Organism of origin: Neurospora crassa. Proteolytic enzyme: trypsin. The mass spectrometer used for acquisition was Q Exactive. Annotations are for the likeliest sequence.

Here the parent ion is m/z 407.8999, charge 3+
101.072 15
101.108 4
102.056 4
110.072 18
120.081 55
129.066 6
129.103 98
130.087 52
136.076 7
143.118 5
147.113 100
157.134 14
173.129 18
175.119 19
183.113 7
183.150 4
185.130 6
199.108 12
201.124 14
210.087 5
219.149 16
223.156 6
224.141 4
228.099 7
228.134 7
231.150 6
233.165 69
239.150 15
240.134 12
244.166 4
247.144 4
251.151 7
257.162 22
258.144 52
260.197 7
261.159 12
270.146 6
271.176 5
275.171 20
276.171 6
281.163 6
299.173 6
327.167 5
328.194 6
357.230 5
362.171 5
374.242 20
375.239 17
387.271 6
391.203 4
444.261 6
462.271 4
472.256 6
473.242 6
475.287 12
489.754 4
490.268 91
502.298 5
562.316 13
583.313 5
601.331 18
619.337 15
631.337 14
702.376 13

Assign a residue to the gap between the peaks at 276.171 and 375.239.
Gap: 99.068 | Match: valine (V) | Residue mass: 99.068

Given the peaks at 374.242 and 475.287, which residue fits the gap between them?
Gap 101.045: threonine (T), residue mass 101.048.

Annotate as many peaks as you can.
147.113: y1
275.171: y2
374.242: y3
475.287: y4
562.316: y5
619.337: y6
276.171: b2
375.239: b3
490.268: b4
129.103: y1-H2O
130.087: y1-NH3
257.162: y2-H2O
258.144: y2-NH3
601.331: y6-H2O
357.230: b3-H2O
472.256: b4-H2O
473.242: b4-NH3
101.108: a1
462.271: a4
173.129: internal TV-CO
183.113: internal TV-H2O
201.124: internal TV
219.149: internal FV-CO
228.134: internal VQ
247.144: internal FV
362.171: internal FVD
101.072: imm. Q
120.081: imm. F

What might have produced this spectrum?
KFVDIGSTVQK
Probability: 0.99

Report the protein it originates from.
Orotidine 5'-phosphate decarboxylase (pyr-4, P05035), residues 107 to 117.

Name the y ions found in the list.
y1, y2, y3, y4, y5 and y6.

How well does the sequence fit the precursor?
Error +1.1 ppm vs. calculated m/z 407.8994.

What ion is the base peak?
Identity of m/z 147.113: y1 - the last residue (K), charge 1+.